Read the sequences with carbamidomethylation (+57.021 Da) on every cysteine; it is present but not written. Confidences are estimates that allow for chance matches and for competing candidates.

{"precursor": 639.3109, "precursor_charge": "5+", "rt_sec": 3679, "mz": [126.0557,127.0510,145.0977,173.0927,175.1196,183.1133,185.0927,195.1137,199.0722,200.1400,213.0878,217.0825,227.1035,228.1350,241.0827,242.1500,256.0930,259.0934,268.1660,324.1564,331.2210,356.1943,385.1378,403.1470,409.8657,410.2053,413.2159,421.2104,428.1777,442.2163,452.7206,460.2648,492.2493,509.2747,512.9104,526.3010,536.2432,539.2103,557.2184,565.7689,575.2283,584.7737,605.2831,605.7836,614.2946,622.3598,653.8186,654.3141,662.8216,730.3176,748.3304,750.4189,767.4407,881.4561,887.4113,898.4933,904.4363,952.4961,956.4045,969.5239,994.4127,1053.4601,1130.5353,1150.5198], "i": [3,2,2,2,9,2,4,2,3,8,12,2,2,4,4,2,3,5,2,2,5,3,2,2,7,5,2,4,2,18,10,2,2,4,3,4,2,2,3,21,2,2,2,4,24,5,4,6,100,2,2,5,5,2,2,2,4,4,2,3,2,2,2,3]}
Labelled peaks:
- 175.1196: y1
- 331.2210: y2
- 460.2648: y3
- 904.4363: y7
- 452.7206: y7^2
- 1130.5353: y9
- 565.7689: y9^2
- 614.2946: y10^2
- 409.8657: y10^3
- 662.8216: y11^2
- 442.2163: y11^3
- 512.9104: y13^3
- 228.1350: b2
- 356.1943: b3
- 413.2159: b4
- 526.3010: b5
- 767.4407: b7
- 898.4933: b8
- 969.5239: b9
- 887.4113: y7-NH3
- 605.7836: y10-NH3^2
- 653.8186: y11-H2O^2
- 654.3141: y11-NH3^2
- 509.2747: b5-NH3
- 622.3598: b6-NH3
- 750.4189: b7-NH3
- 881.4561: b8-NH3
- 952.4961: b9-NH3
- 200.1400: a2
- 145.0977: internal TA-CO
- 173.0927: internal TA
- 185.0927: internal PD-CO
- 195.1137: internal PP
- 199.0722: internal SE-H2O
- 213.0878: internal PD
- 217.0825: internal SE
- 227.1035: internal EP
- 241.0827: internal EE-H2O
- 242.1500: internal LQ
- 259.0934: internal EE
- 324.1564: internal PPE
- 403.1470: internal GSEE
- 421.2104: internal PPPE
- 730.3176: internal PMSEER
Sequences that fit:
#1 NLQGLLQMAITAGSEEPDPPPEPMSEERR (very strong, 99%)
Chemical formula: C134H218N38O48S2
Calculated monoisotopic mass: 3191.5227 Da
Precursor error: -1.4 ppm
Backbone bonds with an ion: 15 of 28
Order not fixed by the main ion series: N1-L2, L6-Q7, I10-E16, P17-D18, P21-E22, P23-E26

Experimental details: In terms of species, the sample is from Homo sapiens. Proteins were proteolysed with trypsin. Which fragmentation method? HCD.